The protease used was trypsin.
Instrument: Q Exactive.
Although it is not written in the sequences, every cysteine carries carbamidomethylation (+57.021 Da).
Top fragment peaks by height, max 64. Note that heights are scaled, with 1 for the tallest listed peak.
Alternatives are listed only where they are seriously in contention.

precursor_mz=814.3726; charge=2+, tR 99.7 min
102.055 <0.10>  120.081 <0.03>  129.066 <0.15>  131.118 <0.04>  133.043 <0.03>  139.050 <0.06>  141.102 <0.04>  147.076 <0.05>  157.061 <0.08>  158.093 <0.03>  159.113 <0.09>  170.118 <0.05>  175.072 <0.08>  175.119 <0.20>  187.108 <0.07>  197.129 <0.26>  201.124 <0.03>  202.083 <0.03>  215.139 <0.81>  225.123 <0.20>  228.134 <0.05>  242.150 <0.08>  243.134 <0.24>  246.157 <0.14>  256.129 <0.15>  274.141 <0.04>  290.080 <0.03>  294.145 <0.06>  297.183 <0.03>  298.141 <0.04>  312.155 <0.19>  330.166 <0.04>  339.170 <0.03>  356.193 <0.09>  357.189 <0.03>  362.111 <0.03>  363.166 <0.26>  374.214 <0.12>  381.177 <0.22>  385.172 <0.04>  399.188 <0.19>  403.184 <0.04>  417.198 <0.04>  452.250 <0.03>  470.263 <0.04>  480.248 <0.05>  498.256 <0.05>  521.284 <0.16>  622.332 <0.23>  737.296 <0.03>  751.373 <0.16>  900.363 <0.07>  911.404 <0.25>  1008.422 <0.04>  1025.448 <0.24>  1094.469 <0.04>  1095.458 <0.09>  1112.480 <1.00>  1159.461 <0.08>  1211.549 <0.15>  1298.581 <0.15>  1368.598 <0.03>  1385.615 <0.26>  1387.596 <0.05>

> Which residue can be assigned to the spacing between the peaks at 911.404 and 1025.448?
The spacing comes out at 114.044. That corresponds to asparagine (N), residue mass 114.043.

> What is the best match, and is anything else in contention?
EISSVSNCETFQAR - 0.99

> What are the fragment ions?
102.055	a1
120.081	imm(F)
133.043	imm(C(cam))
147.076	internal SS-28
157.061	internal SS-18
158.093	y1-17
159.113	internal SV-28
175.072	internal SS
175.119	y1
187.108	internal SV
201.124	internal IS
202.083	internal SN
215.139	a2
225.123	b2-18
243.134	b2
246.157	y2
256.129	internal SSV-18
274.141	internal SSV
290.080	internal CE
312.155	b3-18
330.166	b3
357.189	y3-17
362.111	internal SNC
374.214	y3
399.188	b4-18
417.198	b4
498.256	b5-18
521.284	y4
622.332	y5
751.373	y6
911.404	y7
1008.422	y8-17
1025.448	y8
1094.469	y9-18
1095.458	y9-17
1112.480	y9
1211.549	y10
1298.581	y11
1368.598	y12-17
1385.615	y12

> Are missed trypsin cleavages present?
The peptide contains none.